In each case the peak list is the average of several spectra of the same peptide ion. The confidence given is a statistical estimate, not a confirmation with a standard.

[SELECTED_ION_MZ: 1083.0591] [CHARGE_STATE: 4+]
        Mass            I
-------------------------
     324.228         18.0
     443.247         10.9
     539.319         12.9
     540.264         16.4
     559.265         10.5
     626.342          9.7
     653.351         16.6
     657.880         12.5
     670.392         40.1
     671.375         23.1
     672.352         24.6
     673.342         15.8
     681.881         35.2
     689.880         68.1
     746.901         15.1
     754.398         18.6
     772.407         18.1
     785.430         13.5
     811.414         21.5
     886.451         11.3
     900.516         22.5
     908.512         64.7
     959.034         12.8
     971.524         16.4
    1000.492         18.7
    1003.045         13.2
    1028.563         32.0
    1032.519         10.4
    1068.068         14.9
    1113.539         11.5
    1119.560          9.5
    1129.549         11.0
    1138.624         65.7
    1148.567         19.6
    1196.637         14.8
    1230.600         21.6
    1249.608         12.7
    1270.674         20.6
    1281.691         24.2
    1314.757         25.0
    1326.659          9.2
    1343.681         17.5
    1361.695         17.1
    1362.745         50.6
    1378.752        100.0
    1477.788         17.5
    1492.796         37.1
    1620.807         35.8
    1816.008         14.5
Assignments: 672.352 y6, 785.430 y7 +L, 1281.691 y12, 1378.752 y13 +P, 689.880 y13++, 1492.796 y14 +N, 746.901 y14++, 1816.008 y17 +PII, 908.512 y17++, 959.034 y18++ +T, 1068.068 y20++ +MS, 1196.637 y23++ +GSL, 443.247 b4, 772.407 b7 +DLT, 886.451 b9 +GG, 1000.492 b10 +N, 1361.695 b13 +FTI, 1314.757 y13-CH4SO, 657.880 y13-CH4SO++, 540.264 b5-H2O, 653.351 b6-H2O, 754.398 b7-H2O, 811.414 b8-H2O, 1129.549 b11-H2O, 1230.600 b12-H2O, 1343.681 b13-H2O, 324.228 int PII
Best candidate: LTVEDLTGGNFTITN(+0.98)GGVFGSLMSTPIINPPQSAILGM(+15.99)HAIK
Confidence: 90%
Other possibilities: -
Modified residues: deamidation on N15 and oxidation on M38
Bonds covered: 14 of 41

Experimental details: The sample was sourced from Escherichia coli. The fragmentation method was HCD.